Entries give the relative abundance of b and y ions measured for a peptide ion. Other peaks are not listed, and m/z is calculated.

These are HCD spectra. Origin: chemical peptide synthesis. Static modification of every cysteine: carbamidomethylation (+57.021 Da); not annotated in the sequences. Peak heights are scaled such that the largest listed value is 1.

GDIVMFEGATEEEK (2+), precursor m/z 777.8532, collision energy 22
147.1128: 0.04 y1
276.1554: 0.05 y2
286.1397: 0.53 b3
385.2082: 0.46 b4
405.1980: 0.06 y3
516.2487: 0.27 b5
520.2325: 0.03 y9^2
534.2406: 0.07 y4
585.7528: 0.04 y10^2
635.2883: 0.31 y5
663.3171: 0.15 b6
691.8290: 0.04 y12^2
706.3254: 0.12 y6
763.3469: 0.55 y7
792.3597: 0.15 b7
849.3811: 0.04 b8
892.3894: 0.46 y8
920.4182: 0.06 b9
1021.4659: 0.06 b10
1039.4579: 0.91 y9
1170.4983: 1.00 y10
1269.5668: 0.24 y11
1279.5511: 0.02 b12
1408.5936: 0.03 b13

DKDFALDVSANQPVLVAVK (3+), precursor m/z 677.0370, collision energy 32
147.1128: 0.22 y1
244.1292: 0.08 b2
246.1812: 0.08 y2
317.2183: 0.25 y3
359.1561: 0.07 b3
363.2496: 0.17 y7^2
403.1900: 0.08 b7^2
416.2867: 0.15 y4
452.7242: 0.01 b8^2
496.2402: 0.03 b9^2
506.2245: 0.04 b4
529.3708: 0.17 y5
577.2617: 0.16 b5
628.4392: 0.11 y6
652.8095: 0.03 b12^2
690.3457: 0.21 b6
701.3359: 0.01 b13^2
725.4920: 1.00 y7
805.3727: 0.35 b7
853.5505: 0.06 y8
904.4411: 0.13 b8
941.9991: 0.02 b18^2
967.5935: 0.11 y9
991.4731: 0.07 b9
1038.6306: 0.03 y10
1062.5103: 0.07 b10
1125.6626: 0.06 y11
1176.5531: 0.02 b11
1304.6117: 0.02 b12

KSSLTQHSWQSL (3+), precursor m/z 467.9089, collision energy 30
110.0706: 0.15 immonium H
132.1019: 1.00 y1
216.1343: 0.07 b2
219.1339: 0.80 y2
259.1526: 0.02 b5^2
303.1663: 0.03 b3
323.1819: 0.01 b6^2
391.7114: 0.11 b7^2
416.2504: 0.07 b4
435.2274: 0.33 b8^2
517.2980: 0.03 b5
528.2671: 0.48 b9^2
592.2964: 0.68 b10^2
620.3038: 0.03 y5
635.8124: 0.36 b11^2
645.3566: 0.07 b6
782.4155: 0.11 b7
869.4476: 0.16 b8
1055.5269: 0.13 b9

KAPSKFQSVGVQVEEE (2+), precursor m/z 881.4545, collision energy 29
148.0604: 0.79 y1
200.1394: 0.87 b2
277.1030: 0.63 y2
297.1921: 0.04 b3
384.2242: 0.63 b4
406.1456: 0.38 y3
505.2140: 0.40 y4
512.3191: 0.29 b5
515.7877: 0.12 b10^2
565.3218: 0.29 b11^2
629.3511: 1.00 b12^2
633.2726: 0.38 y5
659.3875: 0.21 b6
678.8853: 0.52 b13^2
732.3410: 0.04 y6
743.4066: 0.54 b14^2
781.8885: 0.50 y14^2
787.4461: 0.44 b7
789.3625: 0.15 y7
807.9279: 0.35 b15^2
817.4070: 0.10 y15^2
874.4781: 0.31 b8
888.4309: 0.08 y8
973.5466: 0.69 b9
975.4630: 0.12 y9
1030.5680: 0.23 b10
1129.6365: 0.79 b11
1257.6949: 0.46 b12
1356.7634: 0.23 b13
1485.8060: 0.04 b14
1562.7697: 0.04 y14

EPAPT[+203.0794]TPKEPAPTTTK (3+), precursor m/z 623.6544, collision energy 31
147.1128: 0.17 y1
227.1026: 0.05 b2
248.1605: 0.29 y2
274.1579: 0.05 y5^2
298.1397: 0.03 b3
349.2082: 0.23 y3
358.2029: 0.07 y7^2
450.2558: 0.08 y4
486.7717: 0.02 y9^2
547.3086: 0.68 y5
585.8219: 0.17 y11^2
618.3457: 0.07 y6
715.3985: 0.60 y7
786.4118: 0.06 y13^2
844.4411: 0.12 y8
972.5360: 0.05 y9
1069.5887: 1.00 y10
1170.6365: 0.17 y11

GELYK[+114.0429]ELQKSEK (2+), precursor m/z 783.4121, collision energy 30
147.1128: 0.42 y1
187.0713: 0.40 b2
276.1554: 0.23 y2
300.1554: 0.62 b3
363.1874: 0.43 y3
491.2824: 0.34 y4
552.3064: 0.45 y8^2
619.3409: 0.30 y5
633.8381: 1.00 y9^2
690.3801: 0.81 y10^2
705.3566: 0.34 b5
732.4250: 0.29 y6
754.9014: 0.30 y11^2
834.3992: 0.14 b6
861.4677: 0.79 y7
947.4833: 0.23 b7
1075.5419: 0.28 b8
1103.6055: 0.69 y8
1203.6368: 0.12 b9
1266.6688: 0.32 y9

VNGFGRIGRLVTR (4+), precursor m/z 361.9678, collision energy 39
175.1190: 1.00 y1
276.1666: 0.24 y2
324.2138: 0.03 y8^3
343.2209: 0.16 y9^3
351.2245: 0.23 y6^2
372.7112: 0.03 b7^2
375.2350: 0.39 y3
392.2438: 0.10 y10^3
407.7665: 0.34 y7^2
411.2509: 0.24 y11^3
449.2652: 0.31 y12^3
488.3191: 0.35 y4
587.8620: 0.03 y10^2
616.3727: 0.03 y11^2

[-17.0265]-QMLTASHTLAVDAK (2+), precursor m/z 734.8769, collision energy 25
147.1128: 0.32 y1
218.1499: 1.00 y2
333.1768: 0.44 y3
356.1638: 0.13 b3
427.7402: 0.07 y8^2
432.2453: 0.13 y4
457.2115: 0.29 b4
471.2562: 0.16 y9^2
503.2824: 0.20 y5
506.7747: 0.21 y10^2
519.2579: 0.05 b10^2
528.2487: 0.12 b5
557.2986: 0.31 y11^2
613.8406: 0.19 y12^2
615.2807: 0.08 b6
616.3665: 0.10 y6
717.4141: 0.37 y7
752.3396: 0.15 b7
853.3873: 0.15 b8
854.4730: 0.26 y8
941.5051: 0.56 y9
966.4713: 0.17 b9
1012.5422: 0.26 y10
1037.5084: 0.29 b10
1113.5898: 0.09 y11
1136.5769: 0.23 b11
1251.6038: 0.59 b12
1322.6409: 0.13 b13

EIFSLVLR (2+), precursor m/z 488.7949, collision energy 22
175.1190: 0.14 y1
243.1339: 0.42 b2
288.2030: 0.41 y2
294.1974: 0.03 y5^2
367.7316: 0.74 y6^2
387.2714: 0.72 y3
390.2024: 0.04 b3
424.2737: 0.02 y7^2
477.2344: 0.02 b4
500.3555: 0.47 y4
587.3875: 0.84 y5
734.4559: 1.00 y6